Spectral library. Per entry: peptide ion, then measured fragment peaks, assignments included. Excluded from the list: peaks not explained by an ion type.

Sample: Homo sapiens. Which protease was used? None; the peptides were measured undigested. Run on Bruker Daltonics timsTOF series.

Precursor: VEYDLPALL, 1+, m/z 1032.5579
{390.121, 0.346} = int. EYD-H2O
{392.175, 0.310} = b3+
{408.134, 0.169} = int. EYD
{413.270, 1.000} = y4+
{507.207, 0.532} = b4+
{526.361, 0.235} = y5+
{620.296, 0.214} = b5+
{717.331, 0.364} = b6+
{760.365, 0.153} = a7+
{770.373, 0.382} = b7-H2O+
{788.369, 0.504} = b7+
{873.466, 0.424} = a8+
{901.448, 0.478} = b8+
P(correct): 0.99